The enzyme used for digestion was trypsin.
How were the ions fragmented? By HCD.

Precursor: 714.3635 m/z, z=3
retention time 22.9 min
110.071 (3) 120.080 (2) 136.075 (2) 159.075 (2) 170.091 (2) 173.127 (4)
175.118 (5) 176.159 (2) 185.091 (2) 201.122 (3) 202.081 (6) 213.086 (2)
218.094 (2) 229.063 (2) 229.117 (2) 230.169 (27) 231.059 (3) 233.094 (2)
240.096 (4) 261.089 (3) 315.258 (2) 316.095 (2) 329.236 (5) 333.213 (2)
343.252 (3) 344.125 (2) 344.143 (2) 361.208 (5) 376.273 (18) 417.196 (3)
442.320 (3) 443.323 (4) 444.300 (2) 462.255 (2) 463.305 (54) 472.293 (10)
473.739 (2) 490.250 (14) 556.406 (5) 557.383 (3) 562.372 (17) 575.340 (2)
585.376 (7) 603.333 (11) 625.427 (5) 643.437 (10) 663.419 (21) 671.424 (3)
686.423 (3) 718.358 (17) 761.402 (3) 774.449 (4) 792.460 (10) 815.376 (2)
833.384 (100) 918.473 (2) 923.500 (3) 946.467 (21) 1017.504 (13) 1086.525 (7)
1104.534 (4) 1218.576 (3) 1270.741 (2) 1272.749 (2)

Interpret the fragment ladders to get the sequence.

For precursor m/z 714.3635 and charge 3+: neutral mass 2140.069 Da.

Start at 19.018 (water plus a proton) and follow the y series from the C-terminus:
y1 376.273: +357.255 = K(+229.16)
y2 463.305: +87.032 = S
y3 562.372: +99.067 = V
y4 663.419: +101.047 = T
y5 792.460: +129.041 = E
y6 923.500: +131.040 = M
Last y ion to MH+: 1217.58 = an unresolved gap

b ions in order from the N-terminus, measured from a proton (1.007):
b1 361.208: +360.201 = M with the terminal +229.16
b2 490.250: +129.042 = E
b3 603.333: +113.083 = L/I
b4 718.358: +115.025 = D
b5 833.384: +115.026 = D
b6 946.467: +113.083 = L/I
b7 1017.504: +71.037 = A
b8 1104.534: +87.030 = S
b9 1218.576: +114.042 = N

The matching peptide is [TMT6plex]-MEIDDLASNMETVSK[TMT6plex]; 2140.080 Da is its calculated mass. These steps cannot tell L from I.

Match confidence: 0.99
Fragment ions: int(AS) (159.08) | int(TV-CO) (173.13) | int(TV) (201.12) | int(SN) (202.08) | int(ID) (229.12) | intact tag (230.17) | int(DD) (231.06) | int(ME-CO) (233.09) | int(ME) (261.09) | a1 (333.21) | int(IDD) (344.14) | b1 (361.21) | y1 (376.27) | int(ETVS) (417.20) | y6^2 (462.26) | y2 (463.31) | b2 (490.25) | y3 (562.37) | a3 (575.34) | b3 (603.33) | y4 (663.42) | b4 (718.36) | y5-H2O (774.45) | y5 (792.46) | b5-H2O (815.38) | b5 (833.38) | a6 (918.47) | y6 (923.50) | b6 (946.47) | b7 (1017.50) | b8-H2O (1086.53) | b8 (1104.53) | b9 (1218.58)